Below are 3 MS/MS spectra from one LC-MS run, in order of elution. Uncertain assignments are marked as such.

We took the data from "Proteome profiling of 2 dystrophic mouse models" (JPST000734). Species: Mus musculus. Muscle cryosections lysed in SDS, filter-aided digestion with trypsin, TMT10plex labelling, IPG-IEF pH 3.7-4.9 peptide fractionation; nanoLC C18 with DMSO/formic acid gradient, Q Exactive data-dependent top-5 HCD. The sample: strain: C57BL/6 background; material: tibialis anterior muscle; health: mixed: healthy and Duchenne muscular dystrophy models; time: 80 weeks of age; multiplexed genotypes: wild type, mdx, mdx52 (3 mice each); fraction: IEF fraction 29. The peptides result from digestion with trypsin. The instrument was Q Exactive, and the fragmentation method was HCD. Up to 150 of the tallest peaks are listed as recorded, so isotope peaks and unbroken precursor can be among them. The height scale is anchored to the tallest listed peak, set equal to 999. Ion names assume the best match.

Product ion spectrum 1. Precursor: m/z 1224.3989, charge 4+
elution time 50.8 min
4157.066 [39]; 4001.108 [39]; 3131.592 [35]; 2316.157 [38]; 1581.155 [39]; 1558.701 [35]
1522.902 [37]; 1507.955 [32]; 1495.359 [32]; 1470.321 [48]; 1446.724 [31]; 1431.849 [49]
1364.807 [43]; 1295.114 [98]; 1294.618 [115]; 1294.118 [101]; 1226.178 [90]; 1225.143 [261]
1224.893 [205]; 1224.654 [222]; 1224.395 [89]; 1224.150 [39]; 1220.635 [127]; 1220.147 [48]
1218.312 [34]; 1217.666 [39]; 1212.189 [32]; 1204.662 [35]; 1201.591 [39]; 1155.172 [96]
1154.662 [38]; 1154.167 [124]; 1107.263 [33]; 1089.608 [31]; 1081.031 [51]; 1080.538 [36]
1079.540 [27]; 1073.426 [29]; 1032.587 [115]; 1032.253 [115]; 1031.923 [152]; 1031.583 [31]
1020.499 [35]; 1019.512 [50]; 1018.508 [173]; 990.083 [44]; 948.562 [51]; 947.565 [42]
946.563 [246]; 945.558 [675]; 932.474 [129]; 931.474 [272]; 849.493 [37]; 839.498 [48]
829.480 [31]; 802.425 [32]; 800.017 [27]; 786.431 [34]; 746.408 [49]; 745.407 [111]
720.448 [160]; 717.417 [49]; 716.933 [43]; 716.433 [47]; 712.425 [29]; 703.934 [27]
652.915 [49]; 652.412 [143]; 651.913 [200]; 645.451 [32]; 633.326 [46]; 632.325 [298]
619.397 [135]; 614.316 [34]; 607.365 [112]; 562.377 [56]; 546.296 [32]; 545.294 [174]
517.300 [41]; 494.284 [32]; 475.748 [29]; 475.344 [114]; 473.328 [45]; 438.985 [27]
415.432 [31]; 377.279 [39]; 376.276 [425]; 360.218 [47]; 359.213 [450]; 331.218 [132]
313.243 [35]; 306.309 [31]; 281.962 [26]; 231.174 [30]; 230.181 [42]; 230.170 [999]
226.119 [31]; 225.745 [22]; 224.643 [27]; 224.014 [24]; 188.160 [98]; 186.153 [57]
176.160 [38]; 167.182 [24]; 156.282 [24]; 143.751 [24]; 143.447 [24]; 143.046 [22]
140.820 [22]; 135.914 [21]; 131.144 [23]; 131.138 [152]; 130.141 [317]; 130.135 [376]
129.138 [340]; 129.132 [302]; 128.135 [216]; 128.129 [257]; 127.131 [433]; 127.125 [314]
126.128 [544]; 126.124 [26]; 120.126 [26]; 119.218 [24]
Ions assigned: 126.12 (tag reporter); 126.13 (tag reporter); 127.13 (tag reporter); 127.13 (tag reporter); 128.13 (tag reporter); 128.14 (tag reporter); 129.13 (tag reporter); 129.14 (tag reporter); 130.14 (tag reporter); 130.14 (tag reporter); 131.14 (tag reporter); 131.14 (tag reporter); 226.12 (int. PQ); 230.17 (tag ion); 231.17 (tag ion isotope); 331.22 (a1); 359.21 (b1); 360.22 (b1 isotope); 376.28 (y1); 377.28 (y1 isotope); 475.34 (y2); 517.30 (a2); 545.29 (b2); 546.30 (b2 isotope); 562.38 (y3); 614.32 (b3-H2O); 619.40 (y4); 632.33 (b3); 633.33 (b3 isotope); 651.91 (y8^2+); 652.41 (y8^2+ isotope); 652.92 (y8^2+ 2nd isotope); 712.43 (int. EK[TMT6plex]PQ); 716.43 (y9^2+); 716.93 (y9^2+ isotope); 717.42 (a4); 720.45 (y5); 745.41 (b4); 746.41 (b4 isotope); 802.43 (b5); 839.50 (y11^2+); 931.47 (b6); 932.47 (b6 isotope); 945.56 (y7); 946.56 (y7 isotope); 947.57 (y7 2nd isotope); 948.56 (y7 3rd isotope); 990.08 (y14^2+); 1018.51 (b7); 1019.51 (b7 isotope); 1031.58 (y22^3+); 1031.92 (y22^3+ isotope); 1032.25 (y22^3+ 2nd isotope); 1032.59 (y22^3+ 3rd isotope); 1154.17 (y17^2+); 1154.66 (y17^2+ isotope); 1155.17 (y17^2+ 2nd isotope); 1201.59 (b18^2+); 1217.67 (y27^3+); 1224.15 (precursor^4+); 1224.40 (precursor^4+ isotope); 1224.65 (precursor^4+ 2nd isotope); 1294.12 (b20^2+); 1294.62 (b20^2+ isotope); 1295.11 (b20^2+ 2nd isotope); 1431.85 (y9); 4157.07 (b32-NH3)
First choice: [TMT6plex]-EWSLGESPAGGEEQDK[TMT6plex]QN[Deamidated]ANSQLSTLFVEK[TMT6plex]PQTGSVK[TMT6plex] picked at isotope +1 (0.30) or [TMT6plex]-EWSLGESPAGGEEQ[Deamidated]DK[TMT6plex]QNANSQLSTLFVEK[TMT6plex]PQTGSVK[TMT6plex] picked at isotope +1 (0.30) or [TMT6plex]-EWSLGESPAGGEEQDK[TMT6plex]QNAN[Deamidated]SQLSTLFVEK[TMT6plex]PQTGSVK[TMT6plex] picked at isotope +1 (0.20) or [TMT6plex]-EWSLGESPAGGEEQDK[TMT6plex]Q[Deamidated]NANSQLSTLFVEK[TMT6plex]PQTGSVK[TMT6plex] picked at isotope +1 (0.05)
Protein's organism: Mus musculus

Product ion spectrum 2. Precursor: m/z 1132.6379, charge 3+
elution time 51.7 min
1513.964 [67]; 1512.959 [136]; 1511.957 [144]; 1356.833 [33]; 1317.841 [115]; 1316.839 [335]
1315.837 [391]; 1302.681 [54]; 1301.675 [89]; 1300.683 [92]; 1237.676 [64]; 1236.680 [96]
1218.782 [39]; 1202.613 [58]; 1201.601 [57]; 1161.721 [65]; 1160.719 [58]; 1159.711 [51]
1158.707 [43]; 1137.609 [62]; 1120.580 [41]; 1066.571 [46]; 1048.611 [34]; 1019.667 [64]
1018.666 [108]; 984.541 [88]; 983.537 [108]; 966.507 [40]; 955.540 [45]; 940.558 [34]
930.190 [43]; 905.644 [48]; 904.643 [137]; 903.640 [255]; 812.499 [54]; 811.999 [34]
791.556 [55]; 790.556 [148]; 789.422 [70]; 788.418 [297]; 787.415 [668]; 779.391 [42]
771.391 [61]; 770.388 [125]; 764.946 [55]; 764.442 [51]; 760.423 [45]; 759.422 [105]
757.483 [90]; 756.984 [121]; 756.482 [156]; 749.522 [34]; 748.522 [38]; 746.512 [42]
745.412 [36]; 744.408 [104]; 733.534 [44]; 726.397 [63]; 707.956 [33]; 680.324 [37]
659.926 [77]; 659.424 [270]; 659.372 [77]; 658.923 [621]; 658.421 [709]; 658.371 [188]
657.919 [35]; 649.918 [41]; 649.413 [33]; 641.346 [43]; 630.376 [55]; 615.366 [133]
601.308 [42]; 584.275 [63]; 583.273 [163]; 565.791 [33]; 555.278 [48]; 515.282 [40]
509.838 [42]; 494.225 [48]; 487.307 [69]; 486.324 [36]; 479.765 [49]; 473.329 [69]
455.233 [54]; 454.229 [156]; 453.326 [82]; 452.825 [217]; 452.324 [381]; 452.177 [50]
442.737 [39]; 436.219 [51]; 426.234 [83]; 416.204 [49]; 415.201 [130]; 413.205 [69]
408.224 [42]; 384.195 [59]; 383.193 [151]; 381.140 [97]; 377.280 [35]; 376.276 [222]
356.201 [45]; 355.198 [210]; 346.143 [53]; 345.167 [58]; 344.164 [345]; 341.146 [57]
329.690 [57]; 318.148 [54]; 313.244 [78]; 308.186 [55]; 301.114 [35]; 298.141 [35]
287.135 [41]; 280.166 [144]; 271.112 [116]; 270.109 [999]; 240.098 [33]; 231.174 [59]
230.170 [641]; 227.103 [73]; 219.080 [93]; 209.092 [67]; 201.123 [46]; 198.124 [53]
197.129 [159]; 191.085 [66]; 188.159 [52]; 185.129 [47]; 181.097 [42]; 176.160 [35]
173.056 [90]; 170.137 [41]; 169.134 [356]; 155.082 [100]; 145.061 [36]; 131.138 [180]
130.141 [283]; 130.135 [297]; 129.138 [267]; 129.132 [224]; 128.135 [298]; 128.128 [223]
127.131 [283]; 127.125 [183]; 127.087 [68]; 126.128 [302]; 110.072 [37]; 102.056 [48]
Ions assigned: 102.06 (imm. E); 110.07 (imm. H); 126.13 (tag reporter); 127.13 (tag reporter); 127.13 (tag reporter); 128.13 (tag reporter); 128.14 (tag reporter); 129.13 (tag reporter); 129.14 (tag reporter); 130.14 (tag reporter); 130.14 (tag reporter); 131.14 (tag reporter); 230.17 (tag ion); 231.17 (tag ion isotope); 376.28 (y1); 377.28 (y1 isotope); 452.32 (y4^2+); 452.83 (y4^2+ isotope); 453.33 (y4^2+ 2nd isotope); 509.84 (y5^2+); 733.53 (y2); 759.42 (y10-H2O^2+); 790.56 (y3); 791.56 (y3 isotope); 903.64 (y4); 904.64 (y4 isotope); 905.64 (y4 2nd isotope); 1018.67 (y5); 1019.67 (y5 isotope)
First choice: [TMT6plex]-QQASAITK[TMT6plex]EIHGHDVDGMDLGK[TMT6plex]K[TMT6plex] picked at isotope +1 (0.65) or another sequence or form (0.35)

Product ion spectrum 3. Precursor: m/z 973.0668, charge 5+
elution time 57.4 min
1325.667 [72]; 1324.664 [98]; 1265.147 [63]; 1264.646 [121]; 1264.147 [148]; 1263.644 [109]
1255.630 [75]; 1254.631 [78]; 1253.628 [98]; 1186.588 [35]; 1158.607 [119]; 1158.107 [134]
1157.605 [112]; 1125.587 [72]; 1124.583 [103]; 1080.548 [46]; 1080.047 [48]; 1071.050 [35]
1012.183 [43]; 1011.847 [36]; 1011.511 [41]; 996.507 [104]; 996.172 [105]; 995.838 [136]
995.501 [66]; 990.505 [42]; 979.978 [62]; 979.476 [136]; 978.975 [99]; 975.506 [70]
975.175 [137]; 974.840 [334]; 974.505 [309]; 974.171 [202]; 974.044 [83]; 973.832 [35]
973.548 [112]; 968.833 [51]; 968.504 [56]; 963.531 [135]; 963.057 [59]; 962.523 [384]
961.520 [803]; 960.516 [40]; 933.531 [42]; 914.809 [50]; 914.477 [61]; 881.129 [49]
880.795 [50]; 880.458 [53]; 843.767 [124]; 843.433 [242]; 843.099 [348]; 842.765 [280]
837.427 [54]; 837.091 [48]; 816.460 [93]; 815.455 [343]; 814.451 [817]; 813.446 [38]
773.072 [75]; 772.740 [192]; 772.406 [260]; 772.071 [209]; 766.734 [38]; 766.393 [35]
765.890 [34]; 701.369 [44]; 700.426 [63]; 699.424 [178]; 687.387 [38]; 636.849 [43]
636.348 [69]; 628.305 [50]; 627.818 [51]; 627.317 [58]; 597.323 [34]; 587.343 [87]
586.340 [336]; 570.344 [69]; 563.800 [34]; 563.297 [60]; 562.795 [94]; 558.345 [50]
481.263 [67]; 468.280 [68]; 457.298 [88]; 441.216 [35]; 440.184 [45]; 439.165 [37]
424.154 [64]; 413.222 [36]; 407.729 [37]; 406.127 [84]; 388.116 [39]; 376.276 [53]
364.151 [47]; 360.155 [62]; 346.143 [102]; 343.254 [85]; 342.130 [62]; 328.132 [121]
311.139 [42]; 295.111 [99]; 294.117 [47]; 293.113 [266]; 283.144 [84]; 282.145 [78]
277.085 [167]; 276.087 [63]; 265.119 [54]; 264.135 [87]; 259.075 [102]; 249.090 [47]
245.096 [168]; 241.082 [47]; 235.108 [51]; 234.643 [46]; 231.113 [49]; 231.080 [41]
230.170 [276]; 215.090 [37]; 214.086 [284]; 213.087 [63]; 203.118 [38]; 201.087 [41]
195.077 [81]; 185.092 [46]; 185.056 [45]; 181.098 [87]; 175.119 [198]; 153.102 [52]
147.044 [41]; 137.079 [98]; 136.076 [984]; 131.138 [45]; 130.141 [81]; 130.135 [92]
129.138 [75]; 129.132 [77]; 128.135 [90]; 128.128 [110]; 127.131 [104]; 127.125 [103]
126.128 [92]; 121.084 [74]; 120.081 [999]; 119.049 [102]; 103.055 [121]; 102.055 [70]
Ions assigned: no assignments
First choice: none found